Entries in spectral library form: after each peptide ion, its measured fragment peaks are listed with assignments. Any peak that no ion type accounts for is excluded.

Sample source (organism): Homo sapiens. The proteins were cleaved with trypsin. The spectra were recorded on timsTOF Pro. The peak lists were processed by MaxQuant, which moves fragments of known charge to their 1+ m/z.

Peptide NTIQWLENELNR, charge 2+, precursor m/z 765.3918
311.1697 22 b3-H2O
329.1806 13 b3
440.2126 15 b4-NH3
457.2393 17 b4
625.3049 26 b5-H2O
643.3176 12 b5
645.3289 63 y5
756.4012 14 b6
774.3759 100 y6
869.4424 22 y7-H2O
1183.5867 26 y9-H2O
1201.6005 91 y9
Match confidence: 0.99

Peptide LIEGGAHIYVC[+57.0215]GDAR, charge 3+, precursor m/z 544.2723
578.2369 15 y5
581.2724 7 y10++
677.3077 5 y6
678.3605 4 b7
840.3718 27 y7
953.4572 10 y8
1275.5925 32 y12
1386.6174 20 y13-H2O
1404.6375 100 y13
1517.7264 41 y14
Match confidence: 0.99

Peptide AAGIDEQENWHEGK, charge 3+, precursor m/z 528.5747
328.6606 4 y5++
373.1376 6 internal DEQ
470.2335 17 y4
656.3167 14 y5
770.3587 23 y6
899.4002 31 y7
1010.4360 23 y8-NH3
1027.4591 17 y8
1138.4908 13 y9-H2O
1156.5083 15 y9
1253.5145 16 y10-H2O
1271.5339 79 y10
1384.6216 19 y11
1441.6418 100 y12
1494.6686 6 y13-H2O
1512.6835 33 y13
Match confidence: 0.99

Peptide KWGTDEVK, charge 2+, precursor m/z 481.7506
298.1552 4 b2-NH3
346.1225 5 internal TDE
357.2076 4 y3-H2O
403.1437 7 internal GTDE
460.1801 6 internal WGTD
473.2415 12 b4
588.2753 12 b5
591.2986 14 y5
648.3201 81 y6
689.3273 11 a6
700.2922 15 b6-NH3
717.3208 24 b6
816.3940 7 b7
817.3616 8 y7-NH3
834.4022 100 y7
962.4937 50 parent
Match confidence: 0.99

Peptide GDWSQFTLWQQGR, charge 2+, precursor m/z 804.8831
360.1967 15 y3
446.1681 12 b4
488.2560 71 y4
674.3372 100 y5
721.2975 19 b6
787.4197 50 y6
888.4692 88 y7
917.4178 12 b8-H2O
1035.5376 52 y8
1163.6052 20 y9
1250.6256 23 y10
Match confidence: 0.99

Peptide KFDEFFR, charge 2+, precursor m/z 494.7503
391.1924 4 b3
452.2352 6 y3-NH3
469.2596 6 y3
502.2253 5 b4-H2O
503.2122 3 b4-NH3
598.2972 31 y4
650.2808 3 b5-NH3
696.2926 8 y5-NH3
713.3264 53 y5
843.3715 3 y6-NH3
860.3944 100 y6
988.4867 45 parent
Match confidence: 0.90